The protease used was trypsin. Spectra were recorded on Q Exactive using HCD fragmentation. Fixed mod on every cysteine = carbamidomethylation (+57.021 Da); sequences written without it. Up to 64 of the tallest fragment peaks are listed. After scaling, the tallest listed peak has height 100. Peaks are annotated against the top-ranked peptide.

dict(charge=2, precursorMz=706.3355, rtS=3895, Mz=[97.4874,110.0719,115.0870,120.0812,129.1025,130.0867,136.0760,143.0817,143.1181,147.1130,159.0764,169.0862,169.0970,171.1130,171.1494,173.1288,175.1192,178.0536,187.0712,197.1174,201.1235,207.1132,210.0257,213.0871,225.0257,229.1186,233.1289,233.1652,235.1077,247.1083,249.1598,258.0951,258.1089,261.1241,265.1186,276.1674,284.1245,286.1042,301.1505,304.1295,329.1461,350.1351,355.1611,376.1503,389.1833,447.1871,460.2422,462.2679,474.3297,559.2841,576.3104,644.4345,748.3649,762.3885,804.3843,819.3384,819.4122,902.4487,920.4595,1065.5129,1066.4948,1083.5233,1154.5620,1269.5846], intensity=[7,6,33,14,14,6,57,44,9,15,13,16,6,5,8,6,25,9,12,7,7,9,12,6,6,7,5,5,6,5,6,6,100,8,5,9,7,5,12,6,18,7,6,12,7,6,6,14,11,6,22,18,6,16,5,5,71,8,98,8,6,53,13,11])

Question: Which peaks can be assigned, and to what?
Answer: 115.0870: a2, 136.0760: imm. Y, 143.0817: b2, 159.0764: internal-TG, 173.1288: internal-VT-CO, 175.1192: y1, 187.0712: internal-AD, 201.1235: internal-VT, 207.1132: internal-AY-CO, 235.1077: internal-AY, 247.1083: internal-YT-H2O, 258.1089: b3, 265.1186: internal-YT, 276.1674: y2, 301.1505: a4, 329.1461: b4, 350.1351: internal-DAY, 462.2679: y4, 559.2841: y5-NH3, 576.3104: y5, 762.3885: y6, 819.4122: y7, 902.4487: y8-H2O, 920.4595: y8, 1065.5129: y9-H2O, 1066.4948: y9-NH3, 1083.5233: y9, 1154.5620: y10, 1269.5846: y11

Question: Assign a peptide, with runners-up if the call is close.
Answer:
  AADAYTGWNSVTR, 99%

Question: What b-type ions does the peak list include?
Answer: b2, b3 and b4.

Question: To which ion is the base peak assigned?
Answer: Peak at m/z 258.1089, assigned b3: the first 3 residues (AAD), charge 1+.

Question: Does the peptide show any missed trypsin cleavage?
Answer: Missed sites: 0.